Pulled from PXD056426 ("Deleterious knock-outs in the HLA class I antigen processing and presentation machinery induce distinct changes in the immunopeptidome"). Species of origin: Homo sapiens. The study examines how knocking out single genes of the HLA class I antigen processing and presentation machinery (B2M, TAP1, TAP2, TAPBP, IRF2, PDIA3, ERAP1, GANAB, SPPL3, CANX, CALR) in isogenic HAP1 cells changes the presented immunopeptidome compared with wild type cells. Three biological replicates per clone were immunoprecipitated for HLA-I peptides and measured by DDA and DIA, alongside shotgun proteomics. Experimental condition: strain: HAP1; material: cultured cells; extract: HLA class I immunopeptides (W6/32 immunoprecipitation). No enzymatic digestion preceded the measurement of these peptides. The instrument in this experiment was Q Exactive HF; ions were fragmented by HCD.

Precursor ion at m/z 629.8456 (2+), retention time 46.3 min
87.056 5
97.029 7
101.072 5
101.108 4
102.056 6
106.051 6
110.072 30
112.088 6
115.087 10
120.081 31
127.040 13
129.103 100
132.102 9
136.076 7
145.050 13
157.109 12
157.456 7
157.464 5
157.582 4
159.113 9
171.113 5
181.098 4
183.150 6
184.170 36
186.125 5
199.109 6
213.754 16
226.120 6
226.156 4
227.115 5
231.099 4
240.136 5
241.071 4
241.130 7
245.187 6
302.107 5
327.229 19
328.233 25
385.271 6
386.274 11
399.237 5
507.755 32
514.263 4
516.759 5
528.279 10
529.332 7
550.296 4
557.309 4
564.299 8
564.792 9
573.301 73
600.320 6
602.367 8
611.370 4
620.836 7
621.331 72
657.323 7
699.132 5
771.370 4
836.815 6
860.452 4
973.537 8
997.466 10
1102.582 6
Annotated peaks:
132.10 → y1
245.19 → y2
602.37 → y5
860.45 → y7
973.54 → y8
1102.58 → y9
399.24 → b3
528.28 → b4
657.32 → b5
771.37 → b6
507.76 → b8(2+)
564.30 → b9(2+)
997.47 → b8-17
620.84 → prec-18(2+)
621.33 → prec-17(2+)
87.06 → Imm-N
102.06 → Imm-E
112.09 → Imm-R-17
Likeliest peptide: REIEENSRLL
Probability correct: 99%
Alternative assignments: n/a
Bonds covered: 8 of 9 | Source protein: Pyridoxal-dependent decarboxylase domain-containing protein 1 (PDXDC1, Q6P996) | Residues: 597-606 | Neutral mass: 1257.677 Da